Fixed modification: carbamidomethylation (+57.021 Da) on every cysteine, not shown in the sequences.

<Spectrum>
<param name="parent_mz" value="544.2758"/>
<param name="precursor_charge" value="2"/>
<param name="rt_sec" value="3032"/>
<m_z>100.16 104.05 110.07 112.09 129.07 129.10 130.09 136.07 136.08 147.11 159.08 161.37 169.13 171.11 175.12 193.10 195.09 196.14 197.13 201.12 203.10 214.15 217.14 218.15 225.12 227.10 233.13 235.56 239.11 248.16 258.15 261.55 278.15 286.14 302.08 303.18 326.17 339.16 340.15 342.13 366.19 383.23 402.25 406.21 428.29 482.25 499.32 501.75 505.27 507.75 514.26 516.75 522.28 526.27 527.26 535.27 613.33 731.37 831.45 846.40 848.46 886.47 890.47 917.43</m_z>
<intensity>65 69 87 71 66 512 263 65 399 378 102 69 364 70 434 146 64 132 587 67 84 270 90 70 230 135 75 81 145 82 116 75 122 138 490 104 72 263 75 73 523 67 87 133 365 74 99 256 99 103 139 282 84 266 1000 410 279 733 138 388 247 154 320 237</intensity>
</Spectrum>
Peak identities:
147.11  y1
278.15  y2
406.21  y3
505.27  y4
731.37  y6
366.19  y6++
846.40  y7
129.10  y1-H2O
130.09  y1-NH3
225.12  b2-NH3
339.16  b3-H2O
340.15  b3-NH3
214.15  a2
535.27  parent-H2O++
326.17  int(LDP)
342.13  int(DPE)
104.05  Imm-M
ID: QLDPEVQMK, 99%
PTMs: none
Theoretical neutral mass: 1086.5379 Da
Matched intensity: 35%
Bonds covered: 6 of 8
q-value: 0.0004
Source protein: Exopolyphosphatase (BSQ49_04585, A0A3S6QTD3)
Location: 419-427

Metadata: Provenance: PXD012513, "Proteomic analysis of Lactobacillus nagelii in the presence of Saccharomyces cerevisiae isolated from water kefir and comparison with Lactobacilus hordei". Conditions of this sample: organism: Liquorilactobacillus hordei; strain: TMW 1.1822; material: whole culture cells; treatment: none (single culture); time: 10 hour; medium: water kefir medium. Digestion: trypsin. Spectra from Q Exactive HF, fragmentation method HCD.